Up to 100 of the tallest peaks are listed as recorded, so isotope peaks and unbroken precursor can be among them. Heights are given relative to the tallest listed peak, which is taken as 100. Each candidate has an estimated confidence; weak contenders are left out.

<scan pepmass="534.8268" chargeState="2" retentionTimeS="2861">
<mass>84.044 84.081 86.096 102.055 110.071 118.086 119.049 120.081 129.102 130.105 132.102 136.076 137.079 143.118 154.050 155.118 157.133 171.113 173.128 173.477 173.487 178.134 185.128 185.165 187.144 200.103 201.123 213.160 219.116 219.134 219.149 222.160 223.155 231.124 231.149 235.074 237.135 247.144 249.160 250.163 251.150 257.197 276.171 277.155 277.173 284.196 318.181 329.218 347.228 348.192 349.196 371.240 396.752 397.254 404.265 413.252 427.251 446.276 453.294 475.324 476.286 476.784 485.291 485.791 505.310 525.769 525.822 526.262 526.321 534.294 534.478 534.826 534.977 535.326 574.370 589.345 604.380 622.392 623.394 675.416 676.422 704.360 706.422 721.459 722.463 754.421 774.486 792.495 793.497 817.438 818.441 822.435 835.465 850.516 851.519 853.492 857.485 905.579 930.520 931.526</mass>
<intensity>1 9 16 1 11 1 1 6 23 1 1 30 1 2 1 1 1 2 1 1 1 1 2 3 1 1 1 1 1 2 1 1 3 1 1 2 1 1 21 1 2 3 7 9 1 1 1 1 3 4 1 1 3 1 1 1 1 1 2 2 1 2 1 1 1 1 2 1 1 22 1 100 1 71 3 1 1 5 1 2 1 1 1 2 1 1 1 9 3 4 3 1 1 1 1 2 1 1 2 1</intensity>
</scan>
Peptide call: YLAVFKKTV
Est. probability: 0.99
Modified residues: none
Chemical formula: C53H85N11O12
Precursor error: +1.1 ppm
Intensity explained: 74%
Bond coverage: 8 of 8
Residues the ladder does not order: none
Interpreted peaks: [(84.081, "Imm-K-NH3"), (86.096, "Imm-L/I"), (118.086, "y1"), (120.081, "Imm-F"), (136.076, "Imm-Y"), (137.079, "Imm-Y iso1"), (143.118, "int. AV-CO"), (157.133, "int. LA-CO"), (171.113, "int. AV"), (185.128, "int. LA"), (201.123, "y2-H2O"), (219.134, "y2"), (219.149, "int. VF-CO"), (247.144, "int. VF"), (249.160, "a2"), (250.163, "a2 iso1"), (257.197, "int. KK"), (276.171, "int. FK"), (277.155, "b2"), (277.173, "int. FK iso1"), (284.196, "int. LAV"), (318.181, "int. AVF"), (329.218, "y3-H2O"), (347.228, "y3"), (348.192, "b3"), (349.196, "b3 iso1"), (396.752, "y7(2+)"), (397.254, "y7(2+) iso1"), (404.265, "int. FKK"), (446.276, "int. AVFK"), (453.294, "y8(2+)"), (475.324, "y4"), (476.286, "b8(2+)"), (505.310, "int. FKKT"), (525.822, "p-H2O(2+)"), (526.321, "p-H2O(2+) iso1"), (534.826, "p(2+)"), (535.326, "p(2+) iso1"), (604.380, "y5-H2O"), (622.392, "y5"), (623.394, "y5 iso1"), (721.459, "y6"), (722.463, "y6 iso1"), (774.486, "y7-H2O"), (792.495, "y7"), (793.497, "y7 iso1"), (850.516, "b7"), (851.519, "b7 iso1"), (905.579, "y8")]

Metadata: The sample analysed here came from Homo sapiens. Sample details: run type: fraction series; strain: SK-N-MC expressing HLA-A*02:01; material: cells; health: Ewing sarcoma; treatment: interferon gamma; dose: 100 IU/mL; time: 24 h; extract: HLA class I peptides (bb7.2 immunoprecipitation); fraction: 10. The analysis was done without digesting the sample with a protease. Instrument: Orbitrap Fusion, HCD.